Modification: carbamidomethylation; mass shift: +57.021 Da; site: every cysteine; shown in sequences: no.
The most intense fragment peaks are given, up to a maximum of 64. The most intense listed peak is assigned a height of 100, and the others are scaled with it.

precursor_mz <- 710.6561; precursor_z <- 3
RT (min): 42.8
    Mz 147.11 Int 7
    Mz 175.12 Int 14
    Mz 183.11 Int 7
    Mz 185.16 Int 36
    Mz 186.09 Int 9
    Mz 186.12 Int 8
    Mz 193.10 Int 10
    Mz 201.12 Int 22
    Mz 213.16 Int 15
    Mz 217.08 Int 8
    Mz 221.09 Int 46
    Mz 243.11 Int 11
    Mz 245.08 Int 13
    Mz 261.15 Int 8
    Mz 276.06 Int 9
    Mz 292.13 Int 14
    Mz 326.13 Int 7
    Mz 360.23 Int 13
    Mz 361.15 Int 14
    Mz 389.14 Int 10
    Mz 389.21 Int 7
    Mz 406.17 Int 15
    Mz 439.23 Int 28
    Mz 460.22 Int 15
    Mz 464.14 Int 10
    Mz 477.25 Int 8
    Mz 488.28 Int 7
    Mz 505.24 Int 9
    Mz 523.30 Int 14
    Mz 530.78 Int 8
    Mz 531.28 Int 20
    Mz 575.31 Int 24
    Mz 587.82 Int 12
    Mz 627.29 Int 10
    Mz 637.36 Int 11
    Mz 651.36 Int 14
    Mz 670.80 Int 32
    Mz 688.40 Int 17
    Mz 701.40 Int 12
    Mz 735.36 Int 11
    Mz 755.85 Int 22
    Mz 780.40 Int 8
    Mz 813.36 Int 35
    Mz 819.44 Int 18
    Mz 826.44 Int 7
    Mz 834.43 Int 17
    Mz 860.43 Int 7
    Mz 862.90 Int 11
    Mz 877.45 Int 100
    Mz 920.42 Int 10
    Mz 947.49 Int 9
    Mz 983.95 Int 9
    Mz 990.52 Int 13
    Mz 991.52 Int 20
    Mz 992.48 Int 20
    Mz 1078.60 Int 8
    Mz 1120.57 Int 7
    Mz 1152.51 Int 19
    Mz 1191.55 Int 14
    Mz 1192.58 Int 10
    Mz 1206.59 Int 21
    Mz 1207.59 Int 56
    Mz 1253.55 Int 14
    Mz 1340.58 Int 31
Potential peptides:
  YGANVDGISTCDPEQYGKR, probability 99%
Modifications: only the fixed ones
Matched intensity: 56%
Protein: 1-phosphatidylinositol-5-phosphate 4-kinase (A0A7M7QKA1)
Location: 402-420
Organism: Nasonia vitripennis
Residues the ladder does not order: G7-I8, G17-K18
Marked peaks: 175.12 = y1, 360.23 = y3, 523.30 = y4, 651.36 = y5, 780.40 = y6, 877.45 = y7, 439.23 = y7(2+), 992.48 = y8, 1152.51 = y9, 1253.55 = y10, 627.29 = y10(2+), 1340.58 = y11, 670.80 = y11(2+), 755.85 = y13(2+), 813.36 = y14(2+), 862.90 = y15(2+), 983.95 = y18(2+), 221.09 = b2, 292.13 = b3, 406.17 = b4, 505.24 = b5, 860.43 = y7-NH3, 389.14 = b4-NH3, 193.10 = a2, 477.25 = a5, 183.11 = internal IS-H2O, 186.09 = internal AN, 186.12 = internal GK, 201.12 = internal IS, 243.11 = internal GAN, 276.06 = internal CD, 464.14 = internal STCD

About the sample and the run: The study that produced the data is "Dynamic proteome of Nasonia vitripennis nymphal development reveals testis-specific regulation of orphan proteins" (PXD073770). Source organism: Nasonia vitripennis. Protein digestion was performed with trypsin. Spectra from Q Exactive HF.